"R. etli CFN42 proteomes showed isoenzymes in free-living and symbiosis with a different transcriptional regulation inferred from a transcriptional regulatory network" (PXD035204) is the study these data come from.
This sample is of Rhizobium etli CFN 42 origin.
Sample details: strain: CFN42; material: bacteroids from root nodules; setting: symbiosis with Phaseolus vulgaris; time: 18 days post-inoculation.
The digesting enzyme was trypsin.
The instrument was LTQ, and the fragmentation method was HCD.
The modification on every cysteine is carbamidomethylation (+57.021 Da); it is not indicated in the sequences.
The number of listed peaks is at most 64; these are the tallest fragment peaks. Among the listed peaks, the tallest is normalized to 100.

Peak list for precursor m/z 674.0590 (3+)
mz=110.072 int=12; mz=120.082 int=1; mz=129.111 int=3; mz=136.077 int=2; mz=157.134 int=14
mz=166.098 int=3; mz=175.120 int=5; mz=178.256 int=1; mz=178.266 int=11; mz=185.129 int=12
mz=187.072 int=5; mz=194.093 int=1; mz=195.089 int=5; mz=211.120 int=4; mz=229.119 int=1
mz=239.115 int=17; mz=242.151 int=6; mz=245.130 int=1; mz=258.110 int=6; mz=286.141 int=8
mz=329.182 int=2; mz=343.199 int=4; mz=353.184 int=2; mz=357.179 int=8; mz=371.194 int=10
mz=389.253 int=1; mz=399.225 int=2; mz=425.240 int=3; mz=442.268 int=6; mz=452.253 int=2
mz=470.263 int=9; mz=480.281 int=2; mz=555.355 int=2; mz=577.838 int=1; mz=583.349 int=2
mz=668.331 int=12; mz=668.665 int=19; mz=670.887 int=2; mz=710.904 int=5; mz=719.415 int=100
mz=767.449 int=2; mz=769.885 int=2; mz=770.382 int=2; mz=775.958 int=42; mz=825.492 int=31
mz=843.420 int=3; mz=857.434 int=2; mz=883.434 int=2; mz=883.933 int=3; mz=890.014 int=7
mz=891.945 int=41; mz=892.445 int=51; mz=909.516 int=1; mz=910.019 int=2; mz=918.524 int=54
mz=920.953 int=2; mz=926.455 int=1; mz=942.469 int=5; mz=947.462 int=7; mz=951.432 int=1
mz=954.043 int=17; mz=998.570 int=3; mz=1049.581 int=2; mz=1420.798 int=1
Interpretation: LAGEVIPSVRPNIGVEITR
How sure: 99%
Mods: none | Elemental formula: C89H154N26O27 | Precursor mass error: +3.7 ppm | Backbone bonds with an ion: 11 of 18 | Source protein: Probable aldehyde dehydrogenase protein (RHE_CH03161, Q2K5F9) | Protein positions: 117-135 | Precursor neutral mass: 2019.155 Da | Order not fixed by the main ion series: S8-V9, P11-E16, I17-T18
Peak annotations:
a2+	157.134
y1+	175.120
b2+	185.129
internal GE	187.072
internal EV	229.119
b3+	242.151
internal AGE	258.110
internal GEV	286.141
y6-NH3++	329.182
a4+	343.199
b4-H2O+	353.184
internal AGEV	357.179
b4+	371.194
y3+	389.253
internal GEVI	399.225
a5+	442.268
b5-H2O+	452.253
b5+	470.263
a6+	555.355
y10++	577.838
b6+	583.349
y12++	670.887
y13-NH3++	710.904
y13++	719.415
y14-NH3++	767.449
y14++	775.958
y15++	825.492
y16++	890.014
y17-H2O++	909.516
y17-NH3++	910.019
y17++	918.524
y18++	954.043
y9+	998.570
y13-NH3+	1420.798